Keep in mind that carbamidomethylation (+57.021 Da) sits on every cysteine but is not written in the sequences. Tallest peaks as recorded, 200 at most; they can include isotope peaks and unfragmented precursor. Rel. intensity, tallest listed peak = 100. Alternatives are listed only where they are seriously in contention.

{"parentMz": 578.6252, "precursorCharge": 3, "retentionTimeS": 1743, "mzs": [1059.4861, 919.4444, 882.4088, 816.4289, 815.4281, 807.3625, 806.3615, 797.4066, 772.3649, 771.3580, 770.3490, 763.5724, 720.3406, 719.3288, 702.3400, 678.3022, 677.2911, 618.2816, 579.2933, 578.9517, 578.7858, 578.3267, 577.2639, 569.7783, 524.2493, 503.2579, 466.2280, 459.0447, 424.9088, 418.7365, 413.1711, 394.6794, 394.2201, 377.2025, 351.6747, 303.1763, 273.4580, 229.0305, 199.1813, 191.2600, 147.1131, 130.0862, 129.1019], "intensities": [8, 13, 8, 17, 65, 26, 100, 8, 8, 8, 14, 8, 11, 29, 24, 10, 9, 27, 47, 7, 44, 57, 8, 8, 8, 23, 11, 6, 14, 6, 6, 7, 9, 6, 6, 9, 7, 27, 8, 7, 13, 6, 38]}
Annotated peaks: 303.1763 -> y(2)+, 503.2579 -> y(4)+, 618.2816 -> y(5)+, 719.3288 -> y(6)+, 806.3615 -> y(7)+, 919.4444 -> y(8)+, 129.1019 -> b(2)++, 702.3400 -> b(7)+, 351.6747 -> b(7)++, 815.4281 -> b(8)+, 394.6794 -> y(7)-H2O++, 797.4066 -> b(8)-H2O+, 807.3625 -> y(7)+ isotope, 816.4289 -> b(8)+ isotope
Peptide call: KKADGSDLISTDAEQR 99%
Monoisotopic mass: 1732.8592 Da | Mass error: -3.1 ppm | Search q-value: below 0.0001 | Organism: Homo sapiens | Measured neutral mass: 1732.854 Da | Stretches of unproven order: A3-D7, A13-E14, Q15-R16

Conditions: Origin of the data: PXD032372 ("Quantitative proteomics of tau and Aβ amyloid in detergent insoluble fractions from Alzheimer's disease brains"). The sample originates from Homo sapiens. Experimental condition: material: frontal cortex; clinical group: Alzheimer's disease. Protein digestion was performed with trypsin. Tandem mass spectra were obtained on Orbitrap Eclipse by means of HCD fragmentation.